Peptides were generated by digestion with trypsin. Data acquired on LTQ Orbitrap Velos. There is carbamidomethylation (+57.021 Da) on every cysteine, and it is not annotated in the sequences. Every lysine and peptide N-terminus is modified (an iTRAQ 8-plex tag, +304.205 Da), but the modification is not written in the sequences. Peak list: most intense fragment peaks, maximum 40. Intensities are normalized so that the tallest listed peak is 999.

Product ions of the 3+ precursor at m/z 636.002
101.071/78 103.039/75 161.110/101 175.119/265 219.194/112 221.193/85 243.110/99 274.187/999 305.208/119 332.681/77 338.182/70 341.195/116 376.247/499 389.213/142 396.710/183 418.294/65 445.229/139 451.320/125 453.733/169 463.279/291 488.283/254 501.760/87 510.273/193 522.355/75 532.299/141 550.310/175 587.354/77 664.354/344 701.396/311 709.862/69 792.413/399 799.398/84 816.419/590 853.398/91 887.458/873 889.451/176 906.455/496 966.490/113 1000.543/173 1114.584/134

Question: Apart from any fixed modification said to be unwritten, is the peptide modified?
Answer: No reportable modification.

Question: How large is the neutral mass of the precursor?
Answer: From (m/z − 1.00728) × 3 we get 1904.984 Da.

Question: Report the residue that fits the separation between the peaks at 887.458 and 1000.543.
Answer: Observed difference: 113.085. Matching residue: leucine or isoleucine (L/I). Residue mass: 113.084.

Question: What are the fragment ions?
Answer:
175.119,y_1+
274.187,y_2+
389.213,y_3+
488.283,y_4+
587.354,y_5+
701.396,y_6+
816.419,y_7+
887.458,y_8+
1000.543,y_9+
1114.584,y_10+
376.247,b_1+
463.279,b_2+
550.310,b_3+
664.354,b_4+
792.413,b_5+
906.455,b_6+
799.398,y_7-NH3+
532.299,b_3-H2O+
243.110,int. NQ
101.071,imm(Q)

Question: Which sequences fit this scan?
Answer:
1. ASSNQNLADNVVDVR 0.99

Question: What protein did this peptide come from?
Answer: Uncharacterized protein (PHATRDRAFT_47648, B7G4E3), residues 189 to 203.